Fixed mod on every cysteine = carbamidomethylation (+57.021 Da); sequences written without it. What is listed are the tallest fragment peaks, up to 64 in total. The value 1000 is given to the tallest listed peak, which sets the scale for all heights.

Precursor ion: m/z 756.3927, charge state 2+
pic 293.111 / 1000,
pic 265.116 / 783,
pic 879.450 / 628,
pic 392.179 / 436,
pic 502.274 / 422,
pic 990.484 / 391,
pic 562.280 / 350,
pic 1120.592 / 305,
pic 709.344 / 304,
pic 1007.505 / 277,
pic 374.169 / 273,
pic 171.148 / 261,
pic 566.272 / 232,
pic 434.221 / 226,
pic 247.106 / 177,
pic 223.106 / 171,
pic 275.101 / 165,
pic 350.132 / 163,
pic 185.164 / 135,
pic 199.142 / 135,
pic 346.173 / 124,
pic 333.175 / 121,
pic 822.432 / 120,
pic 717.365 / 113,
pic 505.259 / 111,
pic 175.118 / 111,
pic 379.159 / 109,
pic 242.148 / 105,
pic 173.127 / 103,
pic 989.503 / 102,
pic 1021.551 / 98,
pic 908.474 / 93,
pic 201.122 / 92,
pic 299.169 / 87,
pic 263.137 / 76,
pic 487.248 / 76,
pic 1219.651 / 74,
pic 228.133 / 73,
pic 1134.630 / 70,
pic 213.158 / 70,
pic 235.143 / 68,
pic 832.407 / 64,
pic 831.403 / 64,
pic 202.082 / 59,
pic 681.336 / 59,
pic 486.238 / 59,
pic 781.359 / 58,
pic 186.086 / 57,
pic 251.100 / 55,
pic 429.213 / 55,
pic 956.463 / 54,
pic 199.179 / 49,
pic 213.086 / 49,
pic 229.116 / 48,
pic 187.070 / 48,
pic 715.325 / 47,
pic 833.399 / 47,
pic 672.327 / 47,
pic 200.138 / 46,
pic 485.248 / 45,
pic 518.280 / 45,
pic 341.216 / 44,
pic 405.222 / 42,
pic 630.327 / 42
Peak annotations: 333.175: y(3) | 434.221: y(4) | 562.280: y(6) | 709.344: y(7) | 822.432: y(8) | 879.450: y(9) | 1120.592: y(11) | 1219.651: y(12) | 293.111: b(2) | 392.179: b(3) | 505.259: b(4) | 1007.505: b(9) | 346.173: y(7)-18^2 | 275.101: b(2)-18 | 374.169: b(3)-18 | 487.248: b(4)-18 | 672.327: b(6)-18 | 989.503: b(9)-18 | 990.484: b(9)-17 | 265.116: a(2) | 185.164: VI-28 internal | 186.086: QG internal | 187.070: GE internal | 213.158: VI internal | 235.143: YV-28 internal | 242.148: IQ internal | 263.137: YV internal | 299.169: IQG internal | 341.216: VIQ internal
Likeliest peptide: EYVIQGLFGATGEK
Confidence: 99%
Modifications: none | Intensity explained: 66% | Cleavages seen: 10 of 13 | Observed mass: 1510.771 Da | Order not fixed by the main ion series: E1-Y2, G12-K14

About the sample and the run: enzyme=trypsin. Instrument: Q Exactive (fragmentation by HCD).